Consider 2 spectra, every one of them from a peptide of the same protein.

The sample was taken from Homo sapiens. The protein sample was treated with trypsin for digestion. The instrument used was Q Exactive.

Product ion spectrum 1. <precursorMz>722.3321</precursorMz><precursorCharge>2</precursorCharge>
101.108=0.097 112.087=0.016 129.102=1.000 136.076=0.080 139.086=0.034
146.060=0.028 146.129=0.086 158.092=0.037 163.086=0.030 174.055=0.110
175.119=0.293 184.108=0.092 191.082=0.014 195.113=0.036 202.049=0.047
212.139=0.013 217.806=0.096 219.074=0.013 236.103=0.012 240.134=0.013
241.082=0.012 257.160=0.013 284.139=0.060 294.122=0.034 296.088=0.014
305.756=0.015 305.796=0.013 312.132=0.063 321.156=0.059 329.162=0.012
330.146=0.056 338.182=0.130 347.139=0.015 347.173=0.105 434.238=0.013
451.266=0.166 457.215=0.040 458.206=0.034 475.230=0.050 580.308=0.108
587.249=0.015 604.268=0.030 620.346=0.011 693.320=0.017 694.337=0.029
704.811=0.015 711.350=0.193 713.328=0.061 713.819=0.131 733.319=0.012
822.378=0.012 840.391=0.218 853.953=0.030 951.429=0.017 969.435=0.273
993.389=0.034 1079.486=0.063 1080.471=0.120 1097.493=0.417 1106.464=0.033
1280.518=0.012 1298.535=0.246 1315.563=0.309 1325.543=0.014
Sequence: KW[Dioxidation]QEEMELYR 90%
Peak assignments:
101.11,a1
112.09,R-NH3 immonium
136.08,Y immonium
158.09,y1-NH3
175.12,y1
321.16,y2-NH3
329.16,b2-H2O
330.15,b2-NH3
338.18,y2
347.17,b2
434.24,y3-NH3
451.27,y3
457.22,b3-H2O
458.21,b3-NH3
475.23,b3
580.31,y4
587.25,b4-NH3
604.27,b4
711.35,y5
713.33,precursor-H2O++
713.82,precursor-NH3++
733.32,b5
822.38,y6-H2O
840.39,y6
951.43,y7-H2O
969.44,y7
1079.49,y8-H2O
1080.47,y8-NH3
1097.49,y8
1298.54,y9-NH3
1315.56,y9

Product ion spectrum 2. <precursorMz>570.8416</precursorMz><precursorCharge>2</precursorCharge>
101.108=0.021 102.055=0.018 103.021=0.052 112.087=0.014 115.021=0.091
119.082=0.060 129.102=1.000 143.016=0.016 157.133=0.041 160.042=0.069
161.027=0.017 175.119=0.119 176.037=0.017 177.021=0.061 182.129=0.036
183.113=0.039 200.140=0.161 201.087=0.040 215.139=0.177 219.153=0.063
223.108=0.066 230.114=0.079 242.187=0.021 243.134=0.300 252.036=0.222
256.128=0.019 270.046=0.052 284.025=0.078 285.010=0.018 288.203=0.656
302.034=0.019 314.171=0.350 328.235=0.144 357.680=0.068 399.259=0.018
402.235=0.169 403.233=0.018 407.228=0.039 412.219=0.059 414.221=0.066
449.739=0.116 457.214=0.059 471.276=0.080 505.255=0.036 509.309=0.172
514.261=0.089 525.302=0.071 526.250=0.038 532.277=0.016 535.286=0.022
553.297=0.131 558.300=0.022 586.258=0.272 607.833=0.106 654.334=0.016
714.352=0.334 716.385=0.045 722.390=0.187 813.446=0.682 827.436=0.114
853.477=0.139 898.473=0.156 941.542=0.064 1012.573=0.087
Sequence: KAKPALEDLR 99%
Peak assignments:
101.11,a1
102.06,E immonium
112.09,R-NH3 immonium
175.12,y1
182.13,b2-H2O
183.11,b2-NH3
200.14,b2
288.20,y2
314.17,int(ALE)
328.24,b3
403.23,y3
407.23,y7++
471.28,y8++
514.26,y4-H2O
526.25,int(PALED)
532.28,y4
716.39,y6
813.45,y7
853.48,b8
941.54,y8
1012.57,y9

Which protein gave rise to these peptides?
Apolipoprotein A-I (APOA1, P02647).

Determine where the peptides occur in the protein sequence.
KWQEEMELYR (131-140), KAKPALEDLR (230-239).

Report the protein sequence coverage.
They account for 20 of the protein's 267 residues (7%).